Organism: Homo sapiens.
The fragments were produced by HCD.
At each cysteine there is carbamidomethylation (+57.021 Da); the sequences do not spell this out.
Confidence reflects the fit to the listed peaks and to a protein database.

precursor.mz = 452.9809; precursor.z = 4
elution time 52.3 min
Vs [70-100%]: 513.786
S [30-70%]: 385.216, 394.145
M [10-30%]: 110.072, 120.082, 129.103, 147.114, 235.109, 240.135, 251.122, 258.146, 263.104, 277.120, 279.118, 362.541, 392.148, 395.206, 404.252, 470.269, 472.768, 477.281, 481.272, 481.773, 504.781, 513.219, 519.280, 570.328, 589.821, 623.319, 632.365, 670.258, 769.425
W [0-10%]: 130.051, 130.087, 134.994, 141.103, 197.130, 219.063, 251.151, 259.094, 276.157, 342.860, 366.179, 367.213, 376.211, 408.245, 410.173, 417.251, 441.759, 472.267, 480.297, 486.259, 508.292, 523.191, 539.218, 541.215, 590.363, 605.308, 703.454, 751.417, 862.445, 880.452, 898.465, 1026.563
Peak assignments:
147.11	y1
276.16	y2
404.25	y3
519.28	y4
632.37	y5
769.43	y6
385.22	y6^2
441.76	y7^2
470.27	y8^2
1026.56	y9
513.79	y9^2
342.86	y9^3
570.33	y10^2
279.12	b2
394.15	b3
541.22	b4
670.26	b5
129.10	y1-H2O
130.09	y1-NH3
258.15	y2-H2O
751.42	y6-H2O
376.21	y6-H2O^2
504.78	y9-H2O^2
251.12	a2
513.22	a4
235.11	internal-FD-CO
251.15	internal-IH
263.10	internal-FD
277.12	internal-FE
366.18	internal-HLD
392.15	internal-DFE
395.21	internal-SGIH
410.17	internal-FDF
486.26	internal-LDKE
539.22	internal-FDFE
110.07	immonium H
120.08	immonium F
First choice: MFDFEISGIHLDKEK
Confidence: 0.99
PTMs: none
Molecular formula: C82H125N19O25S
Calculated monoisotopic mass: 1807.8815 Da
Error: +7.2 ppm
Intensity explained: 74%
Backbone bonds with an ion: 13 of 14
Protein: Mitochondrial intermediate peptidase (MIPEP, Q99797)
Organism: Homo sapiens
Residues the ladder does not order: M1-F2